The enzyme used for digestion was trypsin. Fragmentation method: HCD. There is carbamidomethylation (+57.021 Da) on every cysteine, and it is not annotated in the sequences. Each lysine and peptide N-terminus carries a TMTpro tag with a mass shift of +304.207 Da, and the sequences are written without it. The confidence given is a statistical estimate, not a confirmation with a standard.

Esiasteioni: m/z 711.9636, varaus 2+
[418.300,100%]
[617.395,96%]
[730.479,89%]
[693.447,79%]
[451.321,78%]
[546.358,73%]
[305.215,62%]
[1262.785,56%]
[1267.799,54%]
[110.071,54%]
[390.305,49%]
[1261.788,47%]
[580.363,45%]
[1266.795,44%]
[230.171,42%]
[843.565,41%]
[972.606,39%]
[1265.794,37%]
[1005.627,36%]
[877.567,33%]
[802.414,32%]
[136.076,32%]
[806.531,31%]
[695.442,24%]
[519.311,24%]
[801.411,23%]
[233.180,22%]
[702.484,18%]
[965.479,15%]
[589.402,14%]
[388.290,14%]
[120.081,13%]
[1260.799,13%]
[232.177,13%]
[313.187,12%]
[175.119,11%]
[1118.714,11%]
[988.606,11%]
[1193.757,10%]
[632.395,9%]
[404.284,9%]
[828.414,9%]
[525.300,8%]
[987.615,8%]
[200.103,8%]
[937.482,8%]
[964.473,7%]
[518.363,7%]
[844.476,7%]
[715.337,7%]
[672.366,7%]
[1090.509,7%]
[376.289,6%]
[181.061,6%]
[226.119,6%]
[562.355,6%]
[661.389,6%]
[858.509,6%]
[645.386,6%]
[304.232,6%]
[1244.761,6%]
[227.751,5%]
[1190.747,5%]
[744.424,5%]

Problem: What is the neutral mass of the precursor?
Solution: 1421.913 Da, calculated as (m/z − 1.00728) × 2.

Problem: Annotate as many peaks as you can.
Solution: 451.321 y1, 580.363 y2, 693.447 y3, 806.531 y4, 877.567 y5, 1005.627 y6, 418.300 b1, 546.358 b2, 617.395 b3, 730.479 b4, 843.565 b5, 972.606 b6, 562.355 y2-H2O, 987.615 y6-H2O, 988.606 y6-NH3, 390.305 a1, 518.363 a2, 589.402 a3, 702.484 a4, 200.103 int QA, 313.187 int QAL, 305.215 whole tag

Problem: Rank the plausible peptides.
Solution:
1) LQALLEK (90%)
2) IQAILEK (5%)
Leucine and isoleucine cannot be told apart here.

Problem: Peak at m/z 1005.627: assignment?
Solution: For m/z 1005.627, the assignment is y6: the last 6 residues (QALLEK), charge 1+.